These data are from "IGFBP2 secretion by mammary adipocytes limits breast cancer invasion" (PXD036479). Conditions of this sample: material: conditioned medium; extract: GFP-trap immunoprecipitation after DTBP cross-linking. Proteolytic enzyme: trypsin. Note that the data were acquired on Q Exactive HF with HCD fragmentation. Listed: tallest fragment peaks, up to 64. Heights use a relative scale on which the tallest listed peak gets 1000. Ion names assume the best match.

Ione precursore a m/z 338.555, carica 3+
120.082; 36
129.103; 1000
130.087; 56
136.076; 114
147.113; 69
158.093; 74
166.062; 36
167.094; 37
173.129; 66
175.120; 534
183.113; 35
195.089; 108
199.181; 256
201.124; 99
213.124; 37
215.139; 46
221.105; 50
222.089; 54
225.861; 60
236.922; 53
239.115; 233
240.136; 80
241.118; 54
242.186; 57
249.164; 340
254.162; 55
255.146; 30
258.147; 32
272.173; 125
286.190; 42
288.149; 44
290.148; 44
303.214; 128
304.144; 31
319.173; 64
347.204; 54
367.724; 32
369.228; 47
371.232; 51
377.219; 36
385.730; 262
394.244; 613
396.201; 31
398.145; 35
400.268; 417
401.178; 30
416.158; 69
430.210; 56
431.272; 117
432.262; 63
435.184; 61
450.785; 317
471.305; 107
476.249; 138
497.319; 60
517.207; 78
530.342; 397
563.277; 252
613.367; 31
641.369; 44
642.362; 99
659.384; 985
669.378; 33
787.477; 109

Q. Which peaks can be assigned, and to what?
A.
mz,ion
175.120,y1 +R
303.214,y2 +K
431.272,y3 +Q
530.342,y4 +V
659.384,y5 +E
787.477,y6 +K
394.244,y6²⁺
450.785,y7²⁺ +I
158.093,y1-NH3
286.190,y2-NH3
641.369,y5-H2O
642.362,y5-NH3
385.730,y6-NH3²⁺
199.181,a2
240.136,KE-H2O internal
242.186,IK internal
258.147,KE internal
371.232,IKE internal

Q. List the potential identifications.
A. IIKEVQKR
Probability correct: 99%

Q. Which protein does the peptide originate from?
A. FACT complex subunit SPT16 (SUPT16H, Q9Y5B9), residues 624 to 631.